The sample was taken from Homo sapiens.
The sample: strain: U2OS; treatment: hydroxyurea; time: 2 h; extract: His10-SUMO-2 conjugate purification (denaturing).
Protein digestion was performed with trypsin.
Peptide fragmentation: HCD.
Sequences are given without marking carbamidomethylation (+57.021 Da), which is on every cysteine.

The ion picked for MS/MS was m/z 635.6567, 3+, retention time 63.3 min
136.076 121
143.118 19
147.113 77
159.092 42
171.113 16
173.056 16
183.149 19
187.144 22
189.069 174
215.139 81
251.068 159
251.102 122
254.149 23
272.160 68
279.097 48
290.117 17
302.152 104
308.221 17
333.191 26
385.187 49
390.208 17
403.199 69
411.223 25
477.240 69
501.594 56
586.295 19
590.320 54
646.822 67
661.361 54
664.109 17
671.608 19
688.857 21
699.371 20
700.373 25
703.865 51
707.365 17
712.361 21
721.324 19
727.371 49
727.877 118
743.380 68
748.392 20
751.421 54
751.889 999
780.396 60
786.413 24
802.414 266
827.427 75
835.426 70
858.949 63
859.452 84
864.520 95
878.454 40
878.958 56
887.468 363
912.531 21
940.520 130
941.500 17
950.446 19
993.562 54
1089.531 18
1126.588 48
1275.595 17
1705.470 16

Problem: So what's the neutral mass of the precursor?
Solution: In daltons, 1903.948, from (m/z − 1.00728) × 3.

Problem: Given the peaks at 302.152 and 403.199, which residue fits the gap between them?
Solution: Between the peaks lies a gap of 101.047, matching threonine (T), for which the residue mass is 101.048.

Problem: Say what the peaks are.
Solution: 143.12: int(GL-28) | 159.09: imm(W) | 171.11: int(GL) | 187.14: int(LT-28) | 189.07: b2 | 215.14: int(LT) | 254.15: int(GLT-18) | 272.16: int(GLT) | 302.15: b3 | 385.19: b4-18 | 390.21: y3 | 403.20: b4 | 477.24: y4 | 590.32: y5 | 646.82: y11^2 | 661.36: y6 | 743.38: y13-17^2 | 748.39: y7 | 751.89: y13^2 | 802.41: y14^2 | 835.43: y8 | 858.95: y15^2 | 859.45: y15^2 13C | 878.45: y16-18^2 | 878.96: y16-17^2 | 887.47: y16^2 | 950.45: y9 | 1089.53: y10-17 | 1275.60: y11-17

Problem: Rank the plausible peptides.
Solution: MGLTPLWRDSSALSSQR (confidence 0.90)

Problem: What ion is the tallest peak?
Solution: At m/z 751.889: y13^2, corresponding to the last 13 residues (PLWRDSSALSSQR), charge 2+.

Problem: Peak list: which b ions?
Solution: b2, b3 and b4.

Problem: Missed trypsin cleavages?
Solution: The missed-cleavage count is 1, with no cut after R8.

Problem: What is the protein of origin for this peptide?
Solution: Transcription cofactor vestigial-like protein 3 (VGLL3, A8MV65), residues 127 to 143.